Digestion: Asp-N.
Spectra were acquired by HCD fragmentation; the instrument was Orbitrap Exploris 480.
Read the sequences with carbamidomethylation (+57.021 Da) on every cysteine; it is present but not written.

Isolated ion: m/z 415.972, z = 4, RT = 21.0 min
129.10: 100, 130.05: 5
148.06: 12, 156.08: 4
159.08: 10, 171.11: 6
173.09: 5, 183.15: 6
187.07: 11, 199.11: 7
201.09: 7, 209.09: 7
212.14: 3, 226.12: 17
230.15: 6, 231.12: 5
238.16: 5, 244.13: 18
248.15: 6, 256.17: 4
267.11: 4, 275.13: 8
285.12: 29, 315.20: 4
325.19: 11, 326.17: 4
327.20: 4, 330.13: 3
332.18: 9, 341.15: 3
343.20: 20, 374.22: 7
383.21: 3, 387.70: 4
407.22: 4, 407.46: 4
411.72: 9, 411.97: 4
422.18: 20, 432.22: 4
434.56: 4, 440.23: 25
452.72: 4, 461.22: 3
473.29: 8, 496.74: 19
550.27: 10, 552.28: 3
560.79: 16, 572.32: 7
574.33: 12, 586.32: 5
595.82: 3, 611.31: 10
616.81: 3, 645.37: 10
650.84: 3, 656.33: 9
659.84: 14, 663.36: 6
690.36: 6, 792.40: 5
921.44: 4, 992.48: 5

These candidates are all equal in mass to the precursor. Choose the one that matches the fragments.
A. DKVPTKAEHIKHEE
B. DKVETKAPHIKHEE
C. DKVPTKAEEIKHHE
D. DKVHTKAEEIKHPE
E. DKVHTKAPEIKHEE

Which one? C, DKVPTKAEEIKHHE. Ion matches (b and y): 12 for A, 6 for B, 17 for C, 5 for D and 5 for E.

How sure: secure, 99%
Ions assigned: 130.05 is y1-H2O; 148.06 is y1; 171.11 is int(PT-CO); 173.09 is int(AE-CO); 199.11 is int(PT); 201.09 is int(AE); 212.14 is int(TK-H2O); 226.12 is b2-H2O; 230.15 is int(TK); 244.13 is b2; 267.11 is y2-H2O; 275.13 is int(HH); 285.12 is y2; 315.20 is a3; 325.19 is b3-H2O; 326.17 is b3-NH3; 327.20 is int(PTK); 330.13 is int(AEE); 332.18 is y5^2+; 343.20 is b3; 387.70 is y6-H2O^2+; 411.72 is parent-NH3^4+; 411.97 is parent-NH3^4+ isotope; 422.18 is y3; 440.23 is y11^3+; 461.22 is y7^2+; 496.74 is y8^2+; 550.27 is y4; 552.28 is y9-NH3^2+; 560.79 is y9^2+; 611.31 is y10^2+; 650.84 is y11-H2O^2+; 656.33 is int(PTKAEE); 659.84 is y11^2+; 663.36 is y5; 792.40 is y6; 921.44 is y7; 992.48 is y8